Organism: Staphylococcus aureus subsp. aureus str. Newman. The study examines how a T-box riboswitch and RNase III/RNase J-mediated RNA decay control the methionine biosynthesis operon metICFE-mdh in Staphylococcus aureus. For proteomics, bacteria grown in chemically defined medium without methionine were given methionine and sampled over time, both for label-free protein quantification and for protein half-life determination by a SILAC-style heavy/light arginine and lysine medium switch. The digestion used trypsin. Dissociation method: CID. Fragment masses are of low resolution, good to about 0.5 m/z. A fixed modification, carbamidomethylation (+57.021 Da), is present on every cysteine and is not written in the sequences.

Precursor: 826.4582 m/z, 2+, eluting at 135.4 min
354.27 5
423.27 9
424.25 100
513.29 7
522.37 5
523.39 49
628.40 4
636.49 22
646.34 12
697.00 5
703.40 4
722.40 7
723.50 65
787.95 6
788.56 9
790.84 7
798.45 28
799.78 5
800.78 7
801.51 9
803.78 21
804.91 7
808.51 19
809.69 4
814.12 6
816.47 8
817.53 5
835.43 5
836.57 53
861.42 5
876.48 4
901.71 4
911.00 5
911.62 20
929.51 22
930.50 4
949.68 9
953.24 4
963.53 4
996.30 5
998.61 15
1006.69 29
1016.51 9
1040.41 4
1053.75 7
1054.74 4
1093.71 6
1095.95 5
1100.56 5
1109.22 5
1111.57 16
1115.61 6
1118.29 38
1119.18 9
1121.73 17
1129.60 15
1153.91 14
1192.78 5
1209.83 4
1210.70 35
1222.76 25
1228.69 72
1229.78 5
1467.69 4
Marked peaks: 424.25 = y4; 523.39 = y5 +V; 636.49 = y6 +L; 723.50 = y7 +S; 836.57 = y8 +L; 949.68 = y9 +I; 1006.69 = y10 +G; 1121.73 = y11 +D; 1222.76 = y12 +T; 646.34 = b7; 703.40 = b8 +G; 816.47 = b9 +I; 929.51 = b10 +L; 1016.51 = b11 +S; 1129.60 = b12 +L; 1228.69 = b13 +V; 1467.69 = b16 +PAA; 513.29 = b6-18; 628.40 = b7-18; 798.45 = b9-18; 911.62 = b10-18; 998.61 = b11-18; 1111.57 = b12-18; 1210.70 = b13-18; 930.50 = b10 13C; 1229.78 = b13 13C
Sequences that fit: {"AGLGMTDGILSLVPAAR[Label:13C(6)15N(4)]": "99%"}
Elemental formula: C65[13C]6H124N16[15N]4O22S
Calculated mass: 1650.9002 Da
Bond coverage: 10 of 16
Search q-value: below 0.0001
Protein: Uracil phosphoribosyltransferase (upp, A6QIV6)
Protein positions: 80-96
Measured neutral mass: 1650.902 Da
Order taken from the database: A1-M5, P14-A16